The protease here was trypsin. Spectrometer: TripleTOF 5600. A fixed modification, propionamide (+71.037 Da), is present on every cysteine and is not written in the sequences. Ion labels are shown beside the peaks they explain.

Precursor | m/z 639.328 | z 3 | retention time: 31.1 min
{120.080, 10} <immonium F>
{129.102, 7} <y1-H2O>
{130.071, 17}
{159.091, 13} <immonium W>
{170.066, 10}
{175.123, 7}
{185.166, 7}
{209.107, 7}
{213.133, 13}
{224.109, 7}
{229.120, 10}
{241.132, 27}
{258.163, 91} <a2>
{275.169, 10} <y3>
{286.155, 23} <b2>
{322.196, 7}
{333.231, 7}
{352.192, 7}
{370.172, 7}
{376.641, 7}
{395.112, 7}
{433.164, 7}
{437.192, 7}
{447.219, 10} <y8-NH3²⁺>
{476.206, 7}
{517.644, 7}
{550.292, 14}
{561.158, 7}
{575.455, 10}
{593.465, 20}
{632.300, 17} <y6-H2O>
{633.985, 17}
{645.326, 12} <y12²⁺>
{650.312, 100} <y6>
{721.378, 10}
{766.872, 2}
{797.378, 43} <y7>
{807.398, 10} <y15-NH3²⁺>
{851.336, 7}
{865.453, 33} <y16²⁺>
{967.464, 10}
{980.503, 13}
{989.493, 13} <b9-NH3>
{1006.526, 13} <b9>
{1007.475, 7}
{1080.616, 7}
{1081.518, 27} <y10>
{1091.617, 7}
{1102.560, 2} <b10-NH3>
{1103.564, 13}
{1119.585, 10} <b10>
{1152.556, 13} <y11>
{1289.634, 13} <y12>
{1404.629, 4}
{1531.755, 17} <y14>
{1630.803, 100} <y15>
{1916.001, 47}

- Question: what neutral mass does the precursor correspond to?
  Subtract 1.00728 from the m/z and multiply the result by 3: 1914.962 Da.

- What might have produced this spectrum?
  WVVELHANGLFPYDGAK
ID confidence: 99%

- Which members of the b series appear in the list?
  b2, b9 and b10.

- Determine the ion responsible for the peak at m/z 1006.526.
  The signal at m/z 1006.526 is annotated b9: the first 9 residues (WVVELHANG), charge 1+.